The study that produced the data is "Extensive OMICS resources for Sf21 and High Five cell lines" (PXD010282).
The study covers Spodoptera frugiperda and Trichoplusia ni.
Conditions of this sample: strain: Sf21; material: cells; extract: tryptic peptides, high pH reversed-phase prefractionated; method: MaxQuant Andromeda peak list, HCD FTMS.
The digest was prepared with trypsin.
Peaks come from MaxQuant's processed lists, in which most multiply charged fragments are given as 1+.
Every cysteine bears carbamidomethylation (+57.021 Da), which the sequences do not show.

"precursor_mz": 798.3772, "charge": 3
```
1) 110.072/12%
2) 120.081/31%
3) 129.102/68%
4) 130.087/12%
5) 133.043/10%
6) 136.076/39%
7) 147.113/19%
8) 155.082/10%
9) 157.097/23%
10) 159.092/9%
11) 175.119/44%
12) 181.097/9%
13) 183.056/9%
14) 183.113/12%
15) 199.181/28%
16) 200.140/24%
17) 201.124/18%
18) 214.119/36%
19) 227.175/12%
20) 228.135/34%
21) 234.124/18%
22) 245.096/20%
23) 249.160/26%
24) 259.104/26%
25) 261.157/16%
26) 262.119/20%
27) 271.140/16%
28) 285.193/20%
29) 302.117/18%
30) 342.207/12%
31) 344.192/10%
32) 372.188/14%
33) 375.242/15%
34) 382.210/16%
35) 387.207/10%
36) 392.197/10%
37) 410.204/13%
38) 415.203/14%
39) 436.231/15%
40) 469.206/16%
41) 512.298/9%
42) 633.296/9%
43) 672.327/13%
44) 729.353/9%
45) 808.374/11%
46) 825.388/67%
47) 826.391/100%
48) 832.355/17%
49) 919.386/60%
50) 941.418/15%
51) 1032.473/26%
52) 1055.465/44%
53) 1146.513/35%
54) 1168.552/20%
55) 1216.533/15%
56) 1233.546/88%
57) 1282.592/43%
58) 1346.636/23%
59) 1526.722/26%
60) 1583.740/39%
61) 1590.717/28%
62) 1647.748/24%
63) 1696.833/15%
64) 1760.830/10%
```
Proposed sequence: GSNLNFIGPM[+15.9949]ISNLSCCHSIR
ID confidence: 0.99
Also possible: none
Elemental formula: C99H161N31O32S3; Precursor error: +0.5 ppm; Intensity explained: 43%; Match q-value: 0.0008; Order not shown by the fragments: S2-N3, N5-F6, P9-M10, H18-I20
Matched peaks: immonium H (110.072), immonium F (120.081), immonium C(cam) (133.043), y1 (175.119), b3 (259.104), int(GPM[+15.9949]) (302.117), a4 (344.192), b4 (372.188), int(IGPM[+15.9949]) (415.203), b5-NH3 (469.206), y4 (512.298), b6 (633.296), y5 (672.327), b7-NH3 (729.353), y6 (832.355), y7 (919.386), y8 (1032.473), y9 (1146.513), y20^2 (1168.552), y10-NH3 (1216.533), y10 (1233.546), y11 (1346.636), y13-CH4SO (1526.722), y14-CH4SO (1583.740), y13 (1590.717), y14 (1647.748), y15-CH4SO (1696.833), y15 (1760.830)